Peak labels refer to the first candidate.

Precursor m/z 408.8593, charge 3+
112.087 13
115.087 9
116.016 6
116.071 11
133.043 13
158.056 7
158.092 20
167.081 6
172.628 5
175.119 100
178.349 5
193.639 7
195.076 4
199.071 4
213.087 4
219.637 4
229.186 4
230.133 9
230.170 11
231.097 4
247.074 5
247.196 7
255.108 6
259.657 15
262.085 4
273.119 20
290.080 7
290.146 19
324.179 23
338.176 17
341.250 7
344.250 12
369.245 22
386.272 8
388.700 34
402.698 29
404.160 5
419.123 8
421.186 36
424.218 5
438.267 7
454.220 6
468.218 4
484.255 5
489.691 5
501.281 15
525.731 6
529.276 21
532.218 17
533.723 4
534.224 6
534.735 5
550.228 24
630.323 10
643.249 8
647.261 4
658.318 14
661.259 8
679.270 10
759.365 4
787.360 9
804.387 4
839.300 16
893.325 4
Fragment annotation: 175.119 is y1; 290.146 is y2; 421.186 is y3; 550.228 is y4; 679.270 is y5; 839.300 is y6; 386.272 is b1; 193.639 is b1(2+); 338.176 is b3(2+); 804.387 is b4; 402.698 is b4(2+); 468.218 is b5(2+); 525.731 is b6(2+); 158.092 is y1-NH3; 273.119 is y2-NH3; 404.160 is y3-NH3; 532.218 is y4-H2O; 661.259 is y5-H2O; 529.276 is b2-NH3; 658.318 is b3-NH3; 787.360 is b4-NH3; 247.074 is int. MD; 262.085 is int. C[+57.0215]E-CO; 290.080 is int. C[+57.0215]E; 419.123 is int. C[+57.0215]EE; 112.087 is immonium R-NH3; 133.043 is immonium C(cam); 230.170 is intact tag
Leading candidate: [+229.1629]-RC[+57.0215]EEMDR - 0.99
Modifications: a TMT 6/10/11-plex tag on the N-terminus and carbamidomethylation on C2
Precursor mass error: -2.4 ppm
Matched intensity: 61%
Backbone bonds with an ion: 6 of 6
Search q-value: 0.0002
Neutral mass: 1223.556 Da
Residues whose order the peaks leave open: none

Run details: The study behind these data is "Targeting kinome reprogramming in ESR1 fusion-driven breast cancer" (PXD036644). The study covers Homo sapiens and Mus musculus. Conditions of this sample: material: patient-derived xenograft tumor; clinical group: ER-positive breast cancer; fraction: 04. The protein sample was treated with trypsin for digestion. The measurements used LTQ Orbitrap as the mass spectrometer and HCD for fragmentation.